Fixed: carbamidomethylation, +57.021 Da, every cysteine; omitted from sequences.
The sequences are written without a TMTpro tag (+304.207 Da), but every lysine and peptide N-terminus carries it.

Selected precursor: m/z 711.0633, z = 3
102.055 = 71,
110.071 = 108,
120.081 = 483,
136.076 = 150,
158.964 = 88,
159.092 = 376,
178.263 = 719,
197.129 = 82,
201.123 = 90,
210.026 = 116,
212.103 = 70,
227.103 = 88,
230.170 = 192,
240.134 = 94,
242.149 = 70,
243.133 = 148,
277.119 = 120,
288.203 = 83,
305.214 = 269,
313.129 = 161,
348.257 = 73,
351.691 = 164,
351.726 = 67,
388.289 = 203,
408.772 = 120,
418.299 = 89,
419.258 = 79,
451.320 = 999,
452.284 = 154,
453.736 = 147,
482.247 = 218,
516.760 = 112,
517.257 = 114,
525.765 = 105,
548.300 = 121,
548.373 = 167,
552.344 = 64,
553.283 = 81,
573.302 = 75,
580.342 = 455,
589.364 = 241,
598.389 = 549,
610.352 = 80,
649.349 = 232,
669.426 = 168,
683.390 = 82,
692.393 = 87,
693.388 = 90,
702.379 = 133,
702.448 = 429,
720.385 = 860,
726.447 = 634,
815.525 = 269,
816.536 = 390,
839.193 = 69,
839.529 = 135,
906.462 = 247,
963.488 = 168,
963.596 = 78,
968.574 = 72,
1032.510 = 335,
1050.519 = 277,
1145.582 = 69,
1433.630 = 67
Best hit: QESAWGSLELGAFK
Estimated probability: 99%
Alternative assignments: nothing close
PTMs: only the fixed ones; Chemical formula: C85[13C]14H153N19[15N]4O28; Monoisotopic mass: 2130.1607 Da; Error: +3.5 ppm; Share of listed intensity explained: 50%; Backbone bonds with an ion: 11 of 13; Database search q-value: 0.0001; Source protein: Peroxisomal ATPase PEX1 (Pex1, Q5BL07); Protein positions: 260-273; Neutral mass: 2130.168 Da; Order not shown by the fragments: Q1-S3
Fragment assignments:
102.055 = 71 <imm(E)>,
110.071 = 108 <n/a>,
120.081 = 483 <imm(F)>,
136.076 = 150 <n/a>,
158.964 = 88 <n/a>,
159.092 = 376 <imm(W)>,
178.263 = 719 <n/a>,
197.129 = 82 <n/a>,
201.123 = 90 <internal-SL>,
210.026 = 116 <n/a>,
212.103 = 70 <n/a>,
227.103 = 88 <n/a>,
230.170 = 192 <n/a>,
240.134 = 94 <n/a>,
242.149 = 70 <internal-LGA>,
243.133 = 148 <internal-LE>,
277.119 = 120 <n/a>,
288.203 = 83 <n/a>,
305.214 = 269 <tag ion>,
313.129 = 161 <n/a>,
348.257 = 73 <n/a>,
351.691 = 164 <n/a>,
351.726 = 67 <n/a>,
388.289 = 203 <n/a>,
408.772 = 120 <n/a>,
418.299 = 89 <n/a>,
419.258 = 79 <n/a>,
451.320 = 999 <y1>,
452.284 = 154 <n/a>,
453.736 = 147 <n/a>,
482.247 = 218 <n/a>,
516.760 = 112 <n/a>,
517.257 = 114 <n/a>,
525.765 = 105 <n/a>,
548.300 = 121 <n/a>,
548.373 = 167 <n/a>,
552.344 = 64 <n/a>,
553.283 = 81 <n/a>,
573.302 = 75 <n/a>,
580.342 = 455 <n/a>,
589.364 = 241 <n/a>,
598.389 = 549 <y2>,
610.352 = 80 <n/a>,
649.349 = 232 <b3>,
669.426 = 168 <y3>,
683.390 = 82 <n/a>,
692.393 = 87 <a4>,
693.388 = 90 <n/a>,
702.379 = 133 <b4-18>,
702.448 = 429 <n/a>,
720.385 = 860 <b4>,
726.447 = 634 <y4>,
815.525 = 269 <n/a>,
816.536 = 390 <n/a>,
839.193 = 69 <n/a>,
839.529 = 135 <y5>,
906.462 = 247 <b5>,
963.488 = 168 <b6>,
963.596 = 78 <n/a>,
968.574 = 72 <y6>,
1032.510 = 335 <b7-18>,
1050.519 = 277 <b7>,
1145.582 = 69 <b8-18>,
1433.630 = 67 <n/a>

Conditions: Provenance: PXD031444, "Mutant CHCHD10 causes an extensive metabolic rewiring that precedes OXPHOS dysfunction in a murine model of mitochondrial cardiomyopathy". Organism: Mus musculus. Conditions of this sample: material: heart. The digestion used trypsin. Instrument: Orbitrap Fusion Lumos; fragmentation: HCD.